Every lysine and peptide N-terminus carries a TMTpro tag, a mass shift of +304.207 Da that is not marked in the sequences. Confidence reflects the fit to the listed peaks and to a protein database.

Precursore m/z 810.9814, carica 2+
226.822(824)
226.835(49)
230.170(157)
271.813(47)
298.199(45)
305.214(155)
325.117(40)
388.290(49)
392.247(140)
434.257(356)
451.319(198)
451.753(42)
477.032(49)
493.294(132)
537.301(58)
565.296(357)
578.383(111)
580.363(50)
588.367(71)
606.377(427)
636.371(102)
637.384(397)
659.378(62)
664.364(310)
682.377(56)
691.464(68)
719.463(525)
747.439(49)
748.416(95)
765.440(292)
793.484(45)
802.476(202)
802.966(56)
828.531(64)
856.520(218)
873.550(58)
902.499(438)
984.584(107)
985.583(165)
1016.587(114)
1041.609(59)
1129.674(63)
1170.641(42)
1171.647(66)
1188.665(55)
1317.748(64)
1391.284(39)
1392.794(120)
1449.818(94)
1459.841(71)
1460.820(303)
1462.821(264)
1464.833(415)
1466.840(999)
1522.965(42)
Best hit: STLIHQGEK
Confidence: almost certain, 99%
Lower-ranked matches: -
Modified residues: only the fixed ones
Error: -0.6 ppm
Explained intensity: 41%
Bond coverage: 8 of 8
Neutral mass: 1619.948 Da
Order taken from the database: none
Fragment ions:
305.214 → intact tag
392.247 → b1
451.319 → y1
451.753 → y5^2
493.294 → b2
578.383 → a3
580.363 → y2
588.367 → b3-18
606.377 → b3
637.384 → y3
691.464 → a4
719.463 → b4
747.439 → y4-18
748.416 → y4-17
765.440 → y4
802.476 → precursor-17^2
828.531 → a5
856.520 → b5
902.499 → y5
984.584 → b6
1041.609 → b7
1170.641 → b8

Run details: Digestion: trypsin. Data were collected on Orbitrap Fusion Lumos.